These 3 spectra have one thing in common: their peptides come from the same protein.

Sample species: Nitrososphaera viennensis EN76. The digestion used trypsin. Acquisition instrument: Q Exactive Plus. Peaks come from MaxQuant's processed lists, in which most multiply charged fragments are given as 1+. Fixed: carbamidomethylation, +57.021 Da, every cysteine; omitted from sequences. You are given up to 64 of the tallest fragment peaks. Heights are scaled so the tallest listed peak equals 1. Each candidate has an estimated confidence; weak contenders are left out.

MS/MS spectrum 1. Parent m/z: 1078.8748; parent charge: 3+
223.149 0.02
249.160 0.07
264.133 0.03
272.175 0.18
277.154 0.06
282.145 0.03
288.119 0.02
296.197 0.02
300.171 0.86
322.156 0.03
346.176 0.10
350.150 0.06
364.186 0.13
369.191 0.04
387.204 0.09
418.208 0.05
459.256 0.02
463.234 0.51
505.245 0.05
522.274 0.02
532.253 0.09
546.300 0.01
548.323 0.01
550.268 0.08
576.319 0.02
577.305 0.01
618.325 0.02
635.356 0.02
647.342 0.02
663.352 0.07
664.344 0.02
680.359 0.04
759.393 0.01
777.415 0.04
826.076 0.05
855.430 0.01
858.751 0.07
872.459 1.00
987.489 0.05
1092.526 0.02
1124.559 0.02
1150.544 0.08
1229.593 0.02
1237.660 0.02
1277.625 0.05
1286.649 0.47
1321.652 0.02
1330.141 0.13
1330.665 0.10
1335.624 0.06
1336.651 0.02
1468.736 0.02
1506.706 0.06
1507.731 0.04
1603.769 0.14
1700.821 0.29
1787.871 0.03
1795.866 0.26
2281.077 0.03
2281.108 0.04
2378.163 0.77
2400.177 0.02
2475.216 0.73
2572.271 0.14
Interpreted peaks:
| m/z | ion |
|---|---|
| 418.208 | y3 |
| 546.300 | y4 |
| 647.342 | y5 |
| 872.459 | y7 |
| 987.489 | y8 |
| 1150.544 | y9 |
| 1335.624 | y11 |
| 1795.866 | y15 |
| 1092.526 | y19++ |
| 2281.108 | y20 |
| 2378.163 | y21 |
| 2475.216 | y22 |
| 2572.271 | y23 |
| 1286.649 | y23++ |
| 1330.141 | y24++ |
| 300.171 | b2 |
| 463.234 | b3 |
| 576.319 | b4 |
| 663.352 | b5 |
| 855.430 | y7-NH3 |
| 1229.593 | y22-NH3++ |
| 1277.625 | y23-H2O++ |
| 1321.652 | y24-NH3++ |
| 272.175 | a2 |
| 548.323 | a4 |
| 635.356 | a5 |
| 249.160 | internal-YI-CO |
| 264.133 | internal-SPP-H2O |
| 277.154 | internal-YI |
| 282.145 | internal-SPP |
| 322.156 | internal-WY-CO |
| 346.176 | internal-YIS-H2O |
| 350.150 | internal-WY |
| 364.186 | internal-YIS |
| 550.268 | internal-WYIS |
Shortlist: {"LWYISPPPPSTSLPSYLGQYDPQTKQDR": "99%"}

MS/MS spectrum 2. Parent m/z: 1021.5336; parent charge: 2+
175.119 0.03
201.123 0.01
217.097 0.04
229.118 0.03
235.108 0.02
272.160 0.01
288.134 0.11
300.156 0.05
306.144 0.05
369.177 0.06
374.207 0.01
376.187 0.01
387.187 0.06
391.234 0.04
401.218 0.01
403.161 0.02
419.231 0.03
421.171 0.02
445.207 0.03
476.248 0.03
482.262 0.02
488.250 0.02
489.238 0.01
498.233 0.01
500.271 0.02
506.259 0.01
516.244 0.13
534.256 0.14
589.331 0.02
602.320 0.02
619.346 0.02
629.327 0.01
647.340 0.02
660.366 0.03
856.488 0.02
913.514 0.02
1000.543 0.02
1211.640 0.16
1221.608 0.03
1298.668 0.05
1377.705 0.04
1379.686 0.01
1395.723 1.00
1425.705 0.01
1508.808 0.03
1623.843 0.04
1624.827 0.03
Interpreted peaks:
| m/z | ion |
|---|---|
| 175.119 | y1 |
| 476.248 | y4 |
| 589.331 | y5 |
| 660.366 | y6 |
| 856.488 | y8 |
| 913.514 | y9 |
| 1000.543 | y10 |
| 1211.640 | y12 |
| 1298.668 | y13 |
| 1395.723 | y14 |
| 1508.808 | y15 |
| 1623.843 | y16 |
| 235.108 | b2 |
| 306.144 | b3 |
| 419.231 | b4 |
| 534.256 | b5 |
| 647.340 | b6 |
| 1377.705 | y14-H2O |
| 217.097 | b2-H2O |
| 288.134 | b3-H2O |
| 401.218 | b4-H2O |
| 516.244 | b5-H2O |
| 629.327 | b6-H2O |
| 391.234 | a4 |
| 506.259 | a5 |
| 619.346 | a6 |
| 201.123 | internal-LS |
| 229.118 | internal-ID |
| 272.160 | internal-SAI |
| 300.156 | internal-AID |
| 387.187 | internal-SAID |
Shortlist: {"FSAIDIPSPNSGPVALSVDR": "99%"}

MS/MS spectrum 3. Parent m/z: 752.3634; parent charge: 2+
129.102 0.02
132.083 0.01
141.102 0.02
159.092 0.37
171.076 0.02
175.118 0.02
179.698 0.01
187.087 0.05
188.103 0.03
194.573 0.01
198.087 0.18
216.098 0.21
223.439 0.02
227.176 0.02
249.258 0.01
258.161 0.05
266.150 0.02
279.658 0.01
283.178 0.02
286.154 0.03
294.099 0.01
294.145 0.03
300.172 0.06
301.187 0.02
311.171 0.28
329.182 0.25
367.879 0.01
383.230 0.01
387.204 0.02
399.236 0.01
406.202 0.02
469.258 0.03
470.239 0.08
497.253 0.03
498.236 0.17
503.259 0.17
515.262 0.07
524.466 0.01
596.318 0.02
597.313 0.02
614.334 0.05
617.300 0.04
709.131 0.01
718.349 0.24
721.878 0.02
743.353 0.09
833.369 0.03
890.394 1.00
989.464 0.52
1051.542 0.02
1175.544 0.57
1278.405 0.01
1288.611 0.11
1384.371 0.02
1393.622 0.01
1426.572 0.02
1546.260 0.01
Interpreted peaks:
| m/z | ion |
|---|---|
| 175.118 | y1 |
| 406.202 | y4 |
| 503.259 | y5 |
| 617.300 | y6 |
| 718.349 | y7 |
| 833.369 | y8 |
| 890.394 | y9 |
| 989.464 | y10 |
| 1175.544 | y11 |
| 1288.611 | y12 |
| 216.098 | b2 |
| 329.182 | b3 |
| 515.262 | b4 |
| 614.334 | b5 |
| 198.087 | b2-H2O |
| 311.171 | b3-H2O |
| 497.253 | b4-H2O |
| 498.236 | b4-NH3 |
| 596.318 | b5-H2O |
| 188.103 | a2 |
| 301.187 | a3 |
| 743.353 | parent-H2O++ |
| 258.161 | internal-WV-CO |
| 286.154 | internal-WV |
| 300.172 | internal-IW |
| 387.204 | internal-SIW |
| 399.236 | internal-IWV |
| 159.092 | imm. W |
Shortlist: {"QSIWVGDTNPGSSR": "99%"}

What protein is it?
Copper resistance protein CopC/CopD (NVIE_014310, A0A060HR63).

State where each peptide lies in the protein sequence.
QSIWVGDTNPGSSR (630-643), LWYISPPPPSTSLPSYLGQYDPQTKQDR (680-707), FSAIDIPSPNSGPVALSVDR (748-767).

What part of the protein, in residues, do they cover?
Together they cover 62 out of 988 residues (6%).